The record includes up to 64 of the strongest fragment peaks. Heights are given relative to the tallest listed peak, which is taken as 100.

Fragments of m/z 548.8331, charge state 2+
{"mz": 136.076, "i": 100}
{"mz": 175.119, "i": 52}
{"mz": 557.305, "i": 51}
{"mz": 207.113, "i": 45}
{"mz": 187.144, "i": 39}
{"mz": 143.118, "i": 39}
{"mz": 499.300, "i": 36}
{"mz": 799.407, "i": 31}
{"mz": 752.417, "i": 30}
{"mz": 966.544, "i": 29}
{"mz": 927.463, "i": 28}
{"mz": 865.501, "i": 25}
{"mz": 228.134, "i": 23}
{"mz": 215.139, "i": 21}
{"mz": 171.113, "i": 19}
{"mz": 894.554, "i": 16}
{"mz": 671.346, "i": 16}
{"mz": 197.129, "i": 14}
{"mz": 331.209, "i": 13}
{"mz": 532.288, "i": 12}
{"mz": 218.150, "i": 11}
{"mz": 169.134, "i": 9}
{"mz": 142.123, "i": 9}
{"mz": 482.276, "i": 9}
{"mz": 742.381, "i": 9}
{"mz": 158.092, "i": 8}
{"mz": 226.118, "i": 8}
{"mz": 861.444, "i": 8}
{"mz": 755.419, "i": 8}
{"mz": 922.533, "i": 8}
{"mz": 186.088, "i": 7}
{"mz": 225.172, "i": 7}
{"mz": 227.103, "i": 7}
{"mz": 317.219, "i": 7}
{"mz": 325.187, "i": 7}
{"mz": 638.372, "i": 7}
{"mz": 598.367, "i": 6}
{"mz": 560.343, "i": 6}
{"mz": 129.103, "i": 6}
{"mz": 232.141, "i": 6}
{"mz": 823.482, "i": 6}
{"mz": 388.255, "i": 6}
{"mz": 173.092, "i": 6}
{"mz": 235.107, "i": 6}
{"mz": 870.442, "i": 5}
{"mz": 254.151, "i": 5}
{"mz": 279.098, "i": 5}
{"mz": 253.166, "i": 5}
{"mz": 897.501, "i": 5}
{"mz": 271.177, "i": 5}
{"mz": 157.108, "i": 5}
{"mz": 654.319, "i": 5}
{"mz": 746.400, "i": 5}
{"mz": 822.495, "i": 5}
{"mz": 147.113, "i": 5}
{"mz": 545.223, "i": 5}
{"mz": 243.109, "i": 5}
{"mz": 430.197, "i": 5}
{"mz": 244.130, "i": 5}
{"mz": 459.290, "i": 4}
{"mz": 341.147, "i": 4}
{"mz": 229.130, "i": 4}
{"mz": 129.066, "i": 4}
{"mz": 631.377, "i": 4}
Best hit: ITINRPQVR, confident
PTMs: none
Molecular formula: C47H85N17O13
Monoisotopic mass: 1095.6513 Da
Share of listed intensity explained: 32%
Bonds covered: 4 of 8
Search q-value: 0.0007
Source protein: 1,4-dihydroxy-2-naphthoyl-CoA synthase (menB, B4EZ40)
Residues: 37-45
Species: Proteus mirabilis
Measured neutral mass: 1095.652 Da
Order taken from the database: I1-T2, I3-R5, P6-Q7
What each peak is:
- y1, 175.119
- y4, 499.300
- b2, 215.139
- b5, 598.367
- b7, 823.482
- y1-H2O, 157.108
- y1-NH3, 158.092
- y4-NH3, 482.276
- y5-NH3, 638.372
- y6-NH3, 752.417
- y7-NH3, 865.501
- y8-NH3, 966.544
- b2-H2O, 197.129
- a2, 187.144
- internal PQV, 325.187
Probably co-isolated: GLGAGANPEVGR (2+), giving b2 171.113, b3 228.134, y2 232.141, y3 331.209, y5 557.305, y6 671.346, y7 742.381, y8 799.407, y9 870.442, y10 927.463

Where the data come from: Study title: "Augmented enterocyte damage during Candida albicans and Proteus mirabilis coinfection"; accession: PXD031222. Organisms in this study: Candida albicans and Proteus mirabilis HI4320. The protease here was trypsin. Instrument | Q Exactive HF.